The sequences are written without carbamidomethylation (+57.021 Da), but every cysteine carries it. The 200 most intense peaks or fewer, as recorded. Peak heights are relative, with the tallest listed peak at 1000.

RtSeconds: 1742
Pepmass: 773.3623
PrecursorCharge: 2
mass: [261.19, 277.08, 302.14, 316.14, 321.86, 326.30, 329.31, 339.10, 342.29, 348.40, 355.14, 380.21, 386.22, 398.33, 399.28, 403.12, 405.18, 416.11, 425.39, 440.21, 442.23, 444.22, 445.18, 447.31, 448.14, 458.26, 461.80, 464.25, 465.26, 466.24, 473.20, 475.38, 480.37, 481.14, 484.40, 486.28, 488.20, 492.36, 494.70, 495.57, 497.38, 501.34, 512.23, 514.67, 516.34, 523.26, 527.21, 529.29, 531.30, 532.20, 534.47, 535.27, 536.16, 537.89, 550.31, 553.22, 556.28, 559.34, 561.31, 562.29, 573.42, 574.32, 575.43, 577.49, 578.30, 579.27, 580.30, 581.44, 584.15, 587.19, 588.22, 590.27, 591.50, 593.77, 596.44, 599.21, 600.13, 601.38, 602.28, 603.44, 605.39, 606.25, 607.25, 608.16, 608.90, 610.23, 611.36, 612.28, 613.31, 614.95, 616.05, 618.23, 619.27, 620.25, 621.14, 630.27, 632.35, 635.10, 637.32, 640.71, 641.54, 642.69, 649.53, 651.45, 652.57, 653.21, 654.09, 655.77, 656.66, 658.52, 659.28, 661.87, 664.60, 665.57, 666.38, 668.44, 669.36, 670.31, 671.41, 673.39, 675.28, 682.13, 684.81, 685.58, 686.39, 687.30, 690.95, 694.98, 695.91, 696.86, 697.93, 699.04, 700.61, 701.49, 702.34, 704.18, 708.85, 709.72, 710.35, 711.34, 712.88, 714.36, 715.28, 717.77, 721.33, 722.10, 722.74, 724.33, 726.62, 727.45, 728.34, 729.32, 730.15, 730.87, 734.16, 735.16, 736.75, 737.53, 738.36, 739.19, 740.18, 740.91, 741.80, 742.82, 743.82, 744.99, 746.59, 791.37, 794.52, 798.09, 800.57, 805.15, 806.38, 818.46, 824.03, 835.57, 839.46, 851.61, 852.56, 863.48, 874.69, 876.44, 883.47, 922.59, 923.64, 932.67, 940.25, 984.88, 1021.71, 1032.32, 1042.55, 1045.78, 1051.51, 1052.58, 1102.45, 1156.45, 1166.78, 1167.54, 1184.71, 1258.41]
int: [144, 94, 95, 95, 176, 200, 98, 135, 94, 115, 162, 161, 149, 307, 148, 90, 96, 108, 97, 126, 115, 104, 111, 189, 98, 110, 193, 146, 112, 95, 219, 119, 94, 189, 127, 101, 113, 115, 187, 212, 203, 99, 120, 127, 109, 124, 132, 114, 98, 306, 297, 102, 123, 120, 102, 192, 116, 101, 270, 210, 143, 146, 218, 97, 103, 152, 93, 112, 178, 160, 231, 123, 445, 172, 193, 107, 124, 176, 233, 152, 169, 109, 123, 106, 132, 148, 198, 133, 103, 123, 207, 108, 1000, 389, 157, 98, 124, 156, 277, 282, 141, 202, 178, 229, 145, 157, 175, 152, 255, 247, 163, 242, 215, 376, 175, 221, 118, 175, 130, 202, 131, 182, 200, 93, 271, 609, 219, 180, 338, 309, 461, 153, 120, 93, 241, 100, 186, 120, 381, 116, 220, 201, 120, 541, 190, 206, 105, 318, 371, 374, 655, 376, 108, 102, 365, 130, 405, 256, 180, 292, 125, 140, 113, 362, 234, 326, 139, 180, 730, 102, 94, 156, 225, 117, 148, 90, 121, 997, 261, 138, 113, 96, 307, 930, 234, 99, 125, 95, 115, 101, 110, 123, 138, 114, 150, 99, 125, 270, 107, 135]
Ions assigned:
261.19: y_2
380.21: b_3
398.33: y_3
497.38: y_4
665.57: y_12^2+
794.52: y_7
851.61: y_8
852.56: y_8 isotope
922.59: y_9
923.64: y_9 isotope
1051.51: y_10
1052.58: y_10 isotope
1166.78: y_11
Best match: SEYDEAGPSIVHNK - 0.98
Elemental formula: C66H100N18O25
Explained intensity: 12%
Bonds covered: 9 of 13
Precursor neutral mass: 1544.710 Da
Stretches of unproven order: S1-E2, P8-I10, N13-K14

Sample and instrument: Organism of origin: Trypanosoma cruzi Dm28c. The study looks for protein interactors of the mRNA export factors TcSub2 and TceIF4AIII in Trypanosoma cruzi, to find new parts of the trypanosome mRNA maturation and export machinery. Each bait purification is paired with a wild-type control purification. Experimental condition: strain: Dm28c; genotype: wild type. Digestion: trypsin. Note that the instrument was LTQ Orbitrap XL ETD. Low-resolution MS/MS; allow 0.5 m/z on fragment masses.